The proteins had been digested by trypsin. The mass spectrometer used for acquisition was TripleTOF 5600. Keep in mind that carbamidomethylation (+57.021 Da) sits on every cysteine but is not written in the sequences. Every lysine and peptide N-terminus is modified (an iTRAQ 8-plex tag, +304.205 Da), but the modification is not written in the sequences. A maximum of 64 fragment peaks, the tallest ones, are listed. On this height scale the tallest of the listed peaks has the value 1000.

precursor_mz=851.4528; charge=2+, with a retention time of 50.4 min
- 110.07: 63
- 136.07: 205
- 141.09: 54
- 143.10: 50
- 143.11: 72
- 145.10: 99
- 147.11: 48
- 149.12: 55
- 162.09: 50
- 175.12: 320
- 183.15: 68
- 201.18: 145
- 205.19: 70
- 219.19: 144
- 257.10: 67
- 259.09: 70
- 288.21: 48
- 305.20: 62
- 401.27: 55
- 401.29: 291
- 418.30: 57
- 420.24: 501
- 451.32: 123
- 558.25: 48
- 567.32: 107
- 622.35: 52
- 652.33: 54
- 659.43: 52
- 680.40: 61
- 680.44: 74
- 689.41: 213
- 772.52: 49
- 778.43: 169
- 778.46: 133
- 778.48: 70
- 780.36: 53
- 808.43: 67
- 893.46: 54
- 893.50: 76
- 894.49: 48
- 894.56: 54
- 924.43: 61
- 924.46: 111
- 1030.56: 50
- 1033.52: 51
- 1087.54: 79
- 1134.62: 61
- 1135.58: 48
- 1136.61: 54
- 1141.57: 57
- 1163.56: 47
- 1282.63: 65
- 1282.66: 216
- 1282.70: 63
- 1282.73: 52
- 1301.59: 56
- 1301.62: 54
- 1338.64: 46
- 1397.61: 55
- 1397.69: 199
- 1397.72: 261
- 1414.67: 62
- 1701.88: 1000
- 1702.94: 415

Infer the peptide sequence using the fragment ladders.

From precursor m/z 851.4528 and charge 2+, the neutral mass comes to 1700.891 Da.

y ions read from the C-terminal end; the starting point is water plus a proton (19.018):
y1 175.12: +156.10 = R
y2 288.21: +113.09 = L/I
y3 401.29: +113.08 = L/I
y? 778.43: +377.14 = a gap that this step does not resolve
y? 893.46: +115.03 = D
y? 1135.58: +242.12 = a gap, perhaps E + L/I, or N + Q
y? 1282.66: +147.08 = F
Intact peptide (MH+) less the final y ion: 419.24 = D with the terminal +304.21

Reading from the N-terminal end, the b series starts at a proton (1.007):
b1 420.24: +419.23 = D with the terminal +304.21
b2 567.32: +147.08 = F
b3 680.40: +113.08 = L/I
b5 924.46: +244.06 = a gap, perhaps D + E
b6 1087.54: +163.08 = Y
b8 1301.62: +214.08 = a gap, perhaps D + V
Beyond the last b ion, up to the whole peptide (MH+, less water): 382.27 = a gap that this step does not resolve

b 680.40 plus y 893.46 differs from the neutral mass plus two protons by 129.05 = E

That gives DFLEDY{214.08}LLR; these steps do not settle the rest. Leu and Ile weigh the same, so both are written L.

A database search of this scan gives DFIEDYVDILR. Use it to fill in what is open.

214.08: VD, 214.095 by calculation
The whole peptide comes to 1700.893 Da, against 1700.891 measured.

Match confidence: 99%
Labelled peaks: 136.07 imm(Y), 175.12 y(1), 288.21 y(2), 401.29 y(3), 420.24 b(1), 567.32 b(2), 680.40 b(3), 778.43 y(6), 893.46 y(7), 924.46 b(5), 1087.54 b(6), 1135.58 y(9), 1282.66 y(10), 1301.62 b(8)